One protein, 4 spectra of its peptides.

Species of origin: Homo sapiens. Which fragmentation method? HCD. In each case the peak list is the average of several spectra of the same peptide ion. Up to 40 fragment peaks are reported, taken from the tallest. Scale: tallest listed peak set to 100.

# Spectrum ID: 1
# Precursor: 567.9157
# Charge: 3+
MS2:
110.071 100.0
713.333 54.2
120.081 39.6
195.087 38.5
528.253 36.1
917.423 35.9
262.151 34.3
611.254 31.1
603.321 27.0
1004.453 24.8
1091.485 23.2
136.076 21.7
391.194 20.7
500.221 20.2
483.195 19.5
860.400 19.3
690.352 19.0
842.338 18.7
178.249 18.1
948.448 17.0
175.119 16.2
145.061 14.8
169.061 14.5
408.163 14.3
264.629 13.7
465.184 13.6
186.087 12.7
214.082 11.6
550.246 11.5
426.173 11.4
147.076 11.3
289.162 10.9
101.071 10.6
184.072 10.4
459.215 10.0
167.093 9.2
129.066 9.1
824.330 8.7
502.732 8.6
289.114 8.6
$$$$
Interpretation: HGSGSGQSSGFGQHESR (very strong, 99%)
Peak assignments:
101.07: imm. Q
110.07: imm. H
120.08: imm. F
145.06: internal GS
167.09: a2+
175.12: y1+
186.09: internal GQ
195.09: b2+
262.15: y2+
264.63: y4++
289.11: internal GSGS
391.19: y3+
408.16: b5-H2O+
426.17: b5+
459.22: y8++
465.18: b6-H2O+
483.20: b6+
502.73: y9++
528.25: y4+
611.25: b7+
713.33: y6+
824.33: b10-H2O+
842.34: b10+
860.40: y7+
917.42: y8+
1004.45: y9+
1091.49: y10+

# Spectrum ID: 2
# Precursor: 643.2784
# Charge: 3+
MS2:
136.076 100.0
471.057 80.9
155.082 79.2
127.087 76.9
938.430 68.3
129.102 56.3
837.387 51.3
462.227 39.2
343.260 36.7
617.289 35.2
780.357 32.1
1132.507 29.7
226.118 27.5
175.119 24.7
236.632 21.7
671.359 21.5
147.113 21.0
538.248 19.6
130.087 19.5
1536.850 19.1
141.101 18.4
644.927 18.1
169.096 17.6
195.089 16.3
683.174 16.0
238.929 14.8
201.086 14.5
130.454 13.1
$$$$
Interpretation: GPAEYDYGHTGYGPSGGSR (very strong, 99%)
Peak assignments:
127.09: a2+
136.08: imm. Y
141.10: internal PA-CO
155.08: b2+
169.10: internal PA
175.12: y1+
195.09: internal GH
201.09: internal AE
226.12: b3+
538.25: y11++
617.29: y7+
780.36: y8+
837.39: y9+
938.43: y10+
1132.51: y12+

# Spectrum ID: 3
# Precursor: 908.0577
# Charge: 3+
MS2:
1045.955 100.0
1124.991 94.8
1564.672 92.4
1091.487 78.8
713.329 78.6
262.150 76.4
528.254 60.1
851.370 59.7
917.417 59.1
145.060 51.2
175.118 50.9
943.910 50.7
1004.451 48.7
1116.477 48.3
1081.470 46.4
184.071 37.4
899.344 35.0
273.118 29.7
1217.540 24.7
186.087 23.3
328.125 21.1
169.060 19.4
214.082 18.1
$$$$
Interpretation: GSGSGQSAGFGQHGSGSGQSSGFGQHESR (very strong, 99%)
Peak assignments:
145.06: b2+
175.12: y1+
184.07: b3-H2O+
186.09: internal GQ
262.15: y2+
273.12: internal SGQ
328.13: b5-H2O+
528.25: y4+
713.33: y6+
851.37: y17++
917.42: y8+
943.91: y19++
1004.45: y9+
1045.96: y21++
1081.47: y22++
1091.49: y10+
1116.48: y23-NH3++
1124.99: y23++
1217.54: y25++
1564.67: y16+

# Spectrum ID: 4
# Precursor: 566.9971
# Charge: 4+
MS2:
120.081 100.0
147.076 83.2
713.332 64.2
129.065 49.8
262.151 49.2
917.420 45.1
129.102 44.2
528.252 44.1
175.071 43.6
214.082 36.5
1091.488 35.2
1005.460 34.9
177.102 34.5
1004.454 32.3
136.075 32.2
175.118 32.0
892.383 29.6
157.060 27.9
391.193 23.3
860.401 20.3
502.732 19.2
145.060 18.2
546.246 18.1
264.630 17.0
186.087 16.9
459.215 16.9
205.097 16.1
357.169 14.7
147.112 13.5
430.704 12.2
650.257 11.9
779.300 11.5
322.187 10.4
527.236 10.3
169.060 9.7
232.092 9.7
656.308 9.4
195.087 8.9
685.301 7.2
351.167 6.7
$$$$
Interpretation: SSGFGQHGSGSGQSSGFGQHESR (very strong, 99%)
Peak assignments:
120.08: imm. F
145.06: internal SG
147.08: a2+
157.06: b2-H2O+
175.07: b2+
175.12: y1+
177.10: internal GF-CO
186.09: internal GQ
195.09: internal HG
205.10: internal GF
214.08: b3-H2O+
232.09: b3+
262.15: y2+
264.63: y4++
357.17: y6++
391.19: y3+
430.70: y7++
459.22: y8++
502.73: y9++
528.25: y4+
546.25: y10++
656.31: y5+
713.33: y6+
860.40: y7+
917.42: y8+
1004.45: y9+
1005.46: y9+ isotope
1091.49: y10+

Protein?
Filaggrin-2 (FLG2, Q5D862).